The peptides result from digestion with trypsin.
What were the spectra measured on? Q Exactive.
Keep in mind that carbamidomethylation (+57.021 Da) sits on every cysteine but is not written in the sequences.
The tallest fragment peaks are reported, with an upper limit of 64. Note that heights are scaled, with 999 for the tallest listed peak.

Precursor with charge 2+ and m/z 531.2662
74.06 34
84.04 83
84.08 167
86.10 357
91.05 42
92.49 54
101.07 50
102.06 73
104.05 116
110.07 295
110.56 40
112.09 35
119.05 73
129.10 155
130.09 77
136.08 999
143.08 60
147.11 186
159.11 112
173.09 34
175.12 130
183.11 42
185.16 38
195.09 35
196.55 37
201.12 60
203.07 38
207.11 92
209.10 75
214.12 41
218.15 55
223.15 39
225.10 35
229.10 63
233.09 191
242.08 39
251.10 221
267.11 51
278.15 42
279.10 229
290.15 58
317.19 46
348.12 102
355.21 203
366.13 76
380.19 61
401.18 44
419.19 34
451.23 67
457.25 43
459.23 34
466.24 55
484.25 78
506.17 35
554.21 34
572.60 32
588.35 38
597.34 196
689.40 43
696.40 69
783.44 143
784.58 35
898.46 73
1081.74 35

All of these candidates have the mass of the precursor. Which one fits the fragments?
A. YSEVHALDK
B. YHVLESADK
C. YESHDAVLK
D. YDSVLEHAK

YDSVLEHAK, option D.

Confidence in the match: confident, 99%
Ion assignments:
imm. Y	136.08
imm. L/I	86.10
imm. H	110.07
b2	279.10
a2	251.10
y3	355.21
y5	597.34
y1	147.11
imm. K-NH3	84.08
y1-H2O	129.10
y7	783.44
b3-H2O	348.12
imm. E-H2O	84.04
y4	484.25
y1-NH3	130.09
b3	366.13
internal HA	209.10
y8	898.46
imm. E	102.06
y6	696.40
internal LEHA	451.23
internal LEH	380.19
y2-NH3	201.12
y2	218.15
y4-H2O	466.24
internal EH	267.11
internal DS	203.07